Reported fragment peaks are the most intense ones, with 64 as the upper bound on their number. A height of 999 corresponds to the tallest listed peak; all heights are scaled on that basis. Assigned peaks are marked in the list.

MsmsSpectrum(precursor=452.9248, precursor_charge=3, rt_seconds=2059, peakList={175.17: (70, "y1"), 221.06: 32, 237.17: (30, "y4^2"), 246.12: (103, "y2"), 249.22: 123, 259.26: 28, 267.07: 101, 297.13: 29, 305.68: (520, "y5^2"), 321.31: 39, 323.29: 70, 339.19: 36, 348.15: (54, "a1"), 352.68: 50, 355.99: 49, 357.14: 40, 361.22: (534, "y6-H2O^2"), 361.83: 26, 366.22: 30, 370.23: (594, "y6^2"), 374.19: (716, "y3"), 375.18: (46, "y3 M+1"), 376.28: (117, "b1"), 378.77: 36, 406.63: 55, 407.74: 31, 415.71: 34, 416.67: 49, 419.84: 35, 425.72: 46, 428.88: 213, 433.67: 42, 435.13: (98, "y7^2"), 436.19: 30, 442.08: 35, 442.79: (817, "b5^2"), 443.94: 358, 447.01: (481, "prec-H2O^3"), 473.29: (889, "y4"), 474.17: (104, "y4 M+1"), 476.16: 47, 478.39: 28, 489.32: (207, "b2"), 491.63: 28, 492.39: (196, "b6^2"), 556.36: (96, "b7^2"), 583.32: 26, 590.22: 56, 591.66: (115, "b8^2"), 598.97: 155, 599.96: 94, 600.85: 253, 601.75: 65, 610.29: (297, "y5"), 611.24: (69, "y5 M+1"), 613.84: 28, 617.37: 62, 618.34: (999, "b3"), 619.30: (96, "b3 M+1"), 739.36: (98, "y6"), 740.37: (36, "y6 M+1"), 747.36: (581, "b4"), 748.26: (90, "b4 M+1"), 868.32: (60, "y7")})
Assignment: (tmtpro)-ALEEHVQAR (prob. 99%)
Molecular formula: C52[13C]7H98N16[15N]2O18 | Theoretical neutral mass: 1355.7482 Da | Bonds covered: 8 of 8 | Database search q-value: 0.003 | Protein: Microtubule-associated protein futsch (futsch, Q9W596) | Position in protein: 5214-5222 | Protein's organism: Drosophila melanogaster | Measured neutral mass: 1355.753 Da | Residues whose order the peaks leave open: none

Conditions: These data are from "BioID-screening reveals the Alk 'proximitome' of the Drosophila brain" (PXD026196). Organism: Drosophila melanogaster. Recorded for this sample: material: larval brain; extract: streptavidin pull-down of biotinylated proteins. The protein sample was treated with trypsin for digestion. How were the spectra acquired? On Orbitrap Fusion Lumos, using CID. The fragment scans are low resolution (about ±0.5 m/z).